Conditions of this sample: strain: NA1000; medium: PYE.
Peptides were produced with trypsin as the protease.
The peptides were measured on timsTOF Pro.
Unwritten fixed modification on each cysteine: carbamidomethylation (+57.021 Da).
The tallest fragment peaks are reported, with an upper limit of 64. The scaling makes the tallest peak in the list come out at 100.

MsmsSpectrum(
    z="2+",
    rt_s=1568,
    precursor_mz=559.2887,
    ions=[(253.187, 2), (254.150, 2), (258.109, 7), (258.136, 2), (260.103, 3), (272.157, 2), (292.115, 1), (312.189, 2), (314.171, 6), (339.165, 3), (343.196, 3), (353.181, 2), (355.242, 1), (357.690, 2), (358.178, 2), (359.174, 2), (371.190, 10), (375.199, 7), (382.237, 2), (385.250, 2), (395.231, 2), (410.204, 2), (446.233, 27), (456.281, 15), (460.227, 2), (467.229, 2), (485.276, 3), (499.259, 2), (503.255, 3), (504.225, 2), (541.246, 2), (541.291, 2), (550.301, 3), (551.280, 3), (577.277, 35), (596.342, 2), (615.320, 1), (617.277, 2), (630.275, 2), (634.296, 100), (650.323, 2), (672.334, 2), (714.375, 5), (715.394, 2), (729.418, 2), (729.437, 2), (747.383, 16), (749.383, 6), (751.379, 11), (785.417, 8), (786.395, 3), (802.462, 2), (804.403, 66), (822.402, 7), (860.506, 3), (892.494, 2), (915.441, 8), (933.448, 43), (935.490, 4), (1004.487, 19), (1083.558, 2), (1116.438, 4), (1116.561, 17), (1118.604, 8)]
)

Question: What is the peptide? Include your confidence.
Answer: LAEGLGMAAER
ID confidence: 99%
Alternatives: none

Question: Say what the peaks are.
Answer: internal AEG = 258.109; b3+ = 314.171; a4+ = 343.196; b4-H2O+ = 353.181; y3-NH3+ = 358.178; internal GLGM = 359.174; b4+ = 371.190; y3+ = 375.199; y4+ = 446.233; y9++ = 467.229; b6+ = 541.291; y5+ = 577.277; y6-NH3+ = 617.277; y6+ = 634.296; b7+ = 672.334; y7+ = 747.383; y8-H2O+ = 786.395; y8+ = 804.403; y9-H2O+ = 915.441; y9+ = 933.448; y10+ = 1004.487

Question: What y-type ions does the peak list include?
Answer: y3, y4, y5, y6, y7, y8, y9 and y10.

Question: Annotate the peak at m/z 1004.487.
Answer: The annotation at m/z 1004.487 is y10+, which stands for the last 10 residues (AEGLGMAAER), charge 1+.

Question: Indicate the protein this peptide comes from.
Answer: Acetolactate synthase (CCNA_00397, A0A0H3C5S6), residues 475 to 485.